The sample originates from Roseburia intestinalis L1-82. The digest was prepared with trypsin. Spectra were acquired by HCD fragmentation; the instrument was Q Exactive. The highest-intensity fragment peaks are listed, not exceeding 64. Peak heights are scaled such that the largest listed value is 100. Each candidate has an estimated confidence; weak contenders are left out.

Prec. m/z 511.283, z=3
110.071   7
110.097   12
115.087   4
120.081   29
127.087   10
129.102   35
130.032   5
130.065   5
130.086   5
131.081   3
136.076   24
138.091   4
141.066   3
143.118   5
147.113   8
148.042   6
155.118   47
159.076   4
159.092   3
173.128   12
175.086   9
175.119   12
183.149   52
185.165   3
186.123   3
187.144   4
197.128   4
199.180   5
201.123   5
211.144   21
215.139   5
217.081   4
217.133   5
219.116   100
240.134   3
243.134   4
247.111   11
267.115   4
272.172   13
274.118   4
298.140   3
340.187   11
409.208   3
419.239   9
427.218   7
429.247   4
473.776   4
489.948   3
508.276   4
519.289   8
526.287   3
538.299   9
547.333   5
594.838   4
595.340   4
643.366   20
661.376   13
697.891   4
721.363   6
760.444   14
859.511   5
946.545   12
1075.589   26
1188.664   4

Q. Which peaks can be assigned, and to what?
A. y1 +R = 175.119 | y2 +P = 272.172 | y3 +F = 419.239 | y4 +K = 547.333 | y5 +N = 661.376 | y6 +V = 760.444 | y7 +V = 859.511 | y8 +S = 946.545 | y8²⁺ = 473.776 | y9 +E = 1075.589 | y9²⁺ = 538.299 | y10 +I = 1188.664 | y10²⁺ = 594.838 | y11²⁺ +P = 643.366 | y11³⁺ = 429.247 | b2 +M(+15.99)V = 247.111 | a2 = 219.116 | parent-CH4SO³⁺ = 489.948 | internal-PI-CO = 183.149 | internal-VP = 197.128 | internal-PI = 211.144 | internal-IE-CO = 215.139 | internal-ES = 217.081 | internal-IE = 243.134 | internal-PIE = 340.187 | internal-PIES = 427.218 | internal-PIESV = 526.287 | Imm-F = 120.081 | y10²⁺ isotope = 595.340

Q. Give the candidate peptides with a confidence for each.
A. M(+15.99)VPIESVVNKFPR, 0.99